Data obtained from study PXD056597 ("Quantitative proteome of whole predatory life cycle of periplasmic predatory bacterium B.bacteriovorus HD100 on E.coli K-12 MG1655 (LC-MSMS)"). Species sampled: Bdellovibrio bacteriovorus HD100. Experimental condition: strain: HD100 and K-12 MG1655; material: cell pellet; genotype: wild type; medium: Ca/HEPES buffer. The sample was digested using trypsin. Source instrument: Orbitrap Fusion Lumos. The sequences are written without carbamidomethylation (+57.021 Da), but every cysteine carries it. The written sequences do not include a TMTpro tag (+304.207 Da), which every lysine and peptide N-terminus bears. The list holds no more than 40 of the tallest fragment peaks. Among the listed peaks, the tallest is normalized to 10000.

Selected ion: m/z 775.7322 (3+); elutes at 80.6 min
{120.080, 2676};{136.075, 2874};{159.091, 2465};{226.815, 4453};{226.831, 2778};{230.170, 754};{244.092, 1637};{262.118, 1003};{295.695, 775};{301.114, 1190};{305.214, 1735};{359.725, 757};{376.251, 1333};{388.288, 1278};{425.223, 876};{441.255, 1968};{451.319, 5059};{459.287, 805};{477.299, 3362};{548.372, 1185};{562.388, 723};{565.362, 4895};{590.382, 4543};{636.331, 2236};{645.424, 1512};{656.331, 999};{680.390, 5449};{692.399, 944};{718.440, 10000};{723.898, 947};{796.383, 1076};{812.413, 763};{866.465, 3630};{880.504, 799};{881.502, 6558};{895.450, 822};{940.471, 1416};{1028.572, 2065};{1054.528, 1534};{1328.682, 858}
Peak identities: 451.319 = y1 | 565.362 = y2 | 680.390 = y3 | 866.465 = y4 | 1054.528 = y6 | 376.251 = b1 | 477.299 = b2 | 590.382 = b3 | 718.440 = b4 | 881.502 = b5 | 1028.572 = b6 | 1328.682 = b9 | 425.223 = y4-NH3^2+ | 459.287 = b2-H2O | 562.388 = a3 | 244.092 = internal NE | 262.118 = internal FN | 301.114 = internal NEG | 120.080 = immonium F | 136.075 = immonium Y | 159.091 = immonium W | 305.214 = cleaved tag
Plausible peptides: {"ATIQYFNEGMWDNK": 0.99}
Modified residues: only the fixed ones
Mass error: -0.4 ppm
Share of listed intensity explained: 72%
Bond coverage: 12 of 13
Residues the ladder does not order: N7-E8